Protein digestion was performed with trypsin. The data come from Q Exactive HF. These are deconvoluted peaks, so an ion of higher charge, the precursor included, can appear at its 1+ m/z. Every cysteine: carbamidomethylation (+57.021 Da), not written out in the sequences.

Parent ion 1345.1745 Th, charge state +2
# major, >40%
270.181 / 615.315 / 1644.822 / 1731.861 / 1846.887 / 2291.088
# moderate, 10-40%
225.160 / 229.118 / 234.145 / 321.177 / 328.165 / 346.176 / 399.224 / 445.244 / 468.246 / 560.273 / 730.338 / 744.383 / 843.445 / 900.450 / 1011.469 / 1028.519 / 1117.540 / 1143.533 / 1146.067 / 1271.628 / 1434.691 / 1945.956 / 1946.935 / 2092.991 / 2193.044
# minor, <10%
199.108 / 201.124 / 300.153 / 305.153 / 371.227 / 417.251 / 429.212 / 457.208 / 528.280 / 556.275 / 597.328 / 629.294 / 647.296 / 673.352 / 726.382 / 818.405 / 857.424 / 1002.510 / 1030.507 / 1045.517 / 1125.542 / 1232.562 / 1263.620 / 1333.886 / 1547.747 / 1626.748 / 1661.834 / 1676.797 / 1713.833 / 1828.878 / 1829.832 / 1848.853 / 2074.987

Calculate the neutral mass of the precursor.
Multiplying (m/z − 1.00728) by 2 gives a neutral mass of 2688.334 Da.

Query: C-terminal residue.
Lysine, symbol K.

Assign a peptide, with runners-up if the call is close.
GIVEPTFVDSPLYKDQGIDFFSSK [99%]

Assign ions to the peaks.
199.11 PT internal, 201.12 VE-CO internal, 229.12 VE internal, 234.15 y2, 270.18 b3, 321.18 y3, 328.17 PTF-H2O internal, 346.18 PTF internal, 371.23 a4, 399.22 b4, 429.21 KDQG internal, 445.24 PTFV internal, 468.25 y4, 560.27 PTFVD internal, 597.33 b6, 615.32 y5, 726.38 b7-H2O, 730.34 y6, 744.38 b7, 843.45 b8, 857.42 y15-H2O++, 900.45 y8, 1011.47 y9-NH3, 1028.52 y9, 1045.52 b10, 1125.54 y10-H2O, 1143.53 y10, 1146.07 y20++, 1263.62 b23-NH3++, 1271.63 y11, 1434.69 y12, 1547.75 y13, 1644.82 y14, 1661.83 b15, 1713.83 y15-H2O, 1731.86 y15, 1828.88 b17-H2O, 1829.83 y16-NH3, 1846.89 b17, 1945.96 y17, 2074.99 y18-H2O, 2092.99 y18, 2291.09 y20

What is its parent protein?
Malate dehydrogenase (BJF96_g5591, A0A2J8CJ05), residues 263 to 286.

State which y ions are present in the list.
y2, y3, y4, y5, y6, y8, y9, y10, y11, y12, y13, y14, y15, y17, y18 and y20.